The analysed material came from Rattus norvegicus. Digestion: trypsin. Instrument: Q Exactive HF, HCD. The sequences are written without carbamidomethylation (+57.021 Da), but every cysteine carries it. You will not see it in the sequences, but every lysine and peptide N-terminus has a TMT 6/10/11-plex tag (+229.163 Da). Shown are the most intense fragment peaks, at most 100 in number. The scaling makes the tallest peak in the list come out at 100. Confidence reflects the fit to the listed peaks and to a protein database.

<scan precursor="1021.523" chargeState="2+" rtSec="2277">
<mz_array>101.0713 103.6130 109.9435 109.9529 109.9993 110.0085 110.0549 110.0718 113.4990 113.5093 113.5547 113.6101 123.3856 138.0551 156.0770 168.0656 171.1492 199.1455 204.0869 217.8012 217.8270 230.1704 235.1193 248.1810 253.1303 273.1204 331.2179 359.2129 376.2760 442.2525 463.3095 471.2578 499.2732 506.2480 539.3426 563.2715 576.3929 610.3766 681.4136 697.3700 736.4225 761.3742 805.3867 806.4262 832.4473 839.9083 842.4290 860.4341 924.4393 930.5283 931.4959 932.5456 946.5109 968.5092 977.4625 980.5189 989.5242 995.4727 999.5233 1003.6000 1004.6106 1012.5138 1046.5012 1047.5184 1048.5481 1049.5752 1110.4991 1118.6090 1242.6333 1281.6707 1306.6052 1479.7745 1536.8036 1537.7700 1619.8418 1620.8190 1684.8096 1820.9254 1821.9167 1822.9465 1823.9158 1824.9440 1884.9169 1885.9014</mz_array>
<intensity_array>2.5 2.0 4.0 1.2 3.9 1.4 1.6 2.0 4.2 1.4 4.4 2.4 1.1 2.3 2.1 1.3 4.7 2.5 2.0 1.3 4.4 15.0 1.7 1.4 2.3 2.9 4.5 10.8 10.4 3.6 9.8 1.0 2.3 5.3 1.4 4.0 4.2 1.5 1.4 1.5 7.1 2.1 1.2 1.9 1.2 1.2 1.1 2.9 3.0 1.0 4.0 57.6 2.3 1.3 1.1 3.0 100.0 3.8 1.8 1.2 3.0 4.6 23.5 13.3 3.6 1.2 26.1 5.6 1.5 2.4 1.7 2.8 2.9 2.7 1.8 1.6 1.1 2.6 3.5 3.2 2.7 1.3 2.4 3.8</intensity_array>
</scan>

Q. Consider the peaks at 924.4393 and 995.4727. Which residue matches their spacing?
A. The distance between the peaks is 71.0334, which fits the residue mass of alanine (A), 71.0371.

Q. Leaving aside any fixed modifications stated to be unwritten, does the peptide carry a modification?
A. Yep: oxidation on M2.

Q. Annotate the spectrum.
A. 376.28 (y1+ +K), 463.31 (y2+ +S), 576.39 (y3+ +L), 736.42 (y4+ +C), 932.55 (y6+ +PV), 1118.61 (y8+ +AD), 1281.67 (y9+ +Y), 1479.77 (y11+ +PT), 1536.80 (y12+ +G), 842.43 (y13++ +M(ox)), 359.21 (b1+ +E), 506.25 (b2+ +M(ox)), 563.27 (b3+ +G), 761.37 (b5+ +PT), 924.44 (b6+ +Y), 995.47 (b7+ +A), 1110.50 (b8+ +D), 1619.84 (y13-CH4SO+), 442.25 (b2-CH4SO+), 499.27 (b3-CH4SO+), 697.37 (b5-CH4SO+), 860.43 (b6-CH4SO+), 977.46 (b7-H2O+), 1046.50 (b8-CH4SO+), 331.22 (a1+), 989.52 (precursor-CH4SO++), 1012.51 (precursor-H2O++), 230.17 (whole tag)

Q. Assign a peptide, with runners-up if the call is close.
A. EM(ox)GPTYADPVCLSK [near certain]

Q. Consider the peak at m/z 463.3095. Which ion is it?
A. You are looking at y2+ at m/z 463.3095, which corresponds to the last 2 residues (SK), charge 1+.

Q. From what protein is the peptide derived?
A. Ceruloplasmin (Cp, P13635), residues 518 to 531.